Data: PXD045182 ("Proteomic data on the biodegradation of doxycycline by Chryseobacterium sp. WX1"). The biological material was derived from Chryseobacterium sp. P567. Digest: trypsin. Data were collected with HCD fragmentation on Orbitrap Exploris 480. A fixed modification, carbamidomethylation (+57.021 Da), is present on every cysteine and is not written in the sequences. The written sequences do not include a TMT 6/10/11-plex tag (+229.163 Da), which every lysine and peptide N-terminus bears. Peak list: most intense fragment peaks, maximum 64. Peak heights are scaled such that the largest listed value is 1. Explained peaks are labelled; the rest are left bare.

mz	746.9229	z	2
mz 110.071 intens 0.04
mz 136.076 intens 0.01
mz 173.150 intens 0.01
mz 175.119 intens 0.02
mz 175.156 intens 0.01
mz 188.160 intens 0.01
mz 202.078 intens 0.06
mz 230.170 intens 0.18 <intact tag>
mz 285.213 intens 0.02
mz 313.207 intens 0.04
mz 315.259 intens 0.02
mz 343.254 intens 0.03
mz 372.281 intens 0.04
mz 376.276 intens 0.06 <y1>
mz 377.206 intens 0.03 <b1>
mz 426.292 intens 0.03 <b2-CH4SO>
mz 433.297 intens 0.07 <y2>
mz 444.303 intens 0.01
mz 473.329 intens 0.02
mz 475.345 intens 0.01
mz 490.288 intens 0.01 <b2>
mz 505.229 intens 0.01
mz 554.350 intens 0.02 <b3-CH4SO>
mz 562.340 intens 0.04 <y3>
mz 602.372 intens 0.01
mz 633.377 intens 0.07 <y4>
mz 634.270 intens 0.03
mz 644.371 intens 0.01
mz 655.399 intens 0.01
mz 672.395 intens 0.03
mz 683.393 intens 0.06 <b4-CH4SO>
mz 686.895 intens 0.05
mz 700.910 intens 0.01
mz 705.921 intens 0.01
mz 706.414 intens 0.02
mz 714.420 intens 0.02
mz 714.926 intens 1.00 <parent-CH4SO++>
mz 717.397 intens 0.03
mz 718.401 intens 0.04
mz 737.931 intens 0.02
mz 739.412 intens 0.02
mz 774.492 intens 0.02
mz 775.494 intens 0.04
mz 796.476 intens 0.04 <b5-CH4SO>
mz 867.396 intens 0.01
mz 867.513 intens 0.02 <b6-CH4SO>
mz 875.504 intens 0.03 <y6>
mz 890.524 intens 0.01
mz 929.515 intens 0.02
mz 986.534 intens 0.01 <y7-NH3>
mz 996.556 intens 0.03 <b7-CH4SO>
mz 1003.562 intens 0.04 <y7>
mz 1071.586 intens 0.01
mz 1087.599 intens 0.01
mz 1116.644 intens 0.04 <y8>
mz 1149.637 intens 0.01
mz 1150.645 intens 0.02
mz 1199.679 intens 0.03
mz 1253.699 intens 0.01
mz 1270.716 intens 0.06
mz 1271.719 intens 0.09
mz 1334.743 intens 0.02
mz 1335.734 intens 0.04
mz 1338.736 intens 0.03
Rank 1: M[Oxidation]IQEIAEGK
P(correct): 0.90
Other contenders: nothing close
Modified residues: oxidation on M1; Elemental formula: C59[13C]8H115N13[15N]2O20S; Calculated monoisotopic mass: 1491.8373 Da; Intensity explained: 61%; Cleavages seen: 7 of 8; Stretches of unproven order: E4-I5